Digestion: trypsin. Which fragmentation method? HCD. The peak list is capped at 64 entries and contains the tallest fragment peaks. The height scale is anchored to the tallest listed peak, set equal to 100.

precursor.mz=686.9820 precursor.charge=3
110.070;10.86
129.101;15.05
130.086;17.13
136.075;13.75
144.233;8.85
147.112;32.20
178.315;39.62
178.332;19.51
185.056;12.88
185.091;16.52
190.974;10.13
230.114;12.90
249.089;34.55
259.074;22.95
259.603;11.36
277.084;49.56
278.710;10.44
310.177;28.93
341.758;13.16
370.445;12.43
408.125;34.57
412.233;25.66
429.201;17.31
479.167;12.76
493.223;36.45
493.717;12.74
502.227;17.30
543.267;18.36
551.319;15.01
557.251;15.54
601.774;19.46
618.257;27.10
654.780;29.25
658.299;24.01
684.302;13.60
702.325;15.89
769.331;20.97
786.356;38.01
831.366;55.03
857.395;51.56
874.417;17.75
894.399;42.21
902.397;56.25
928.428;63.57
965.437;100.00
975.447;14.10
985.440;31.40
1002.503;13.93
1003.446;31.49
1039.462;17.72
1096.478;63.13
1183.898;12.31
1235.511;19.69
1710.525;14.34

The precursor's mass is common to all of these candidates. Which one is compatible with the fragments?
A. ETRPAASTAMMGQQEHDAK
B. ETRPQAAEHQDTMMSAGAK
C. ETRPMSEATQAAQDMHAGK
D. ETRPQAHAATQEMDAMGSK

C. The matched b and y ions number 2 for A, 3 for B, 15 for C and 2 for D.

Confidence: 0.99
Peak labels: imm. H = 110.07; y1-H2O = 129.10; y1-NH3 = 130.09; y1 = 147.11; TQ internal = 230.11; y4 = 412.23; y8++ = 429.20; b9-H2O++ = 493.22; b9-NH3++ = 493.72; b9++ = 502.23; y5 = 543.27; b10-H2O++ = 557.25; b11++ = 601.77; y6 = 658.30; b6-H2O = 684.30; b6 = 702.33; y7-NH3 = 769.33; y7 = 786.36; b7 = 831.37; y8 = 857.40; b8 = 902.40; y9 = 928.43; y18++ = 965.44; b9-H2O = 985.44; b9 = 1003.45; y10-NH3 = 1039.46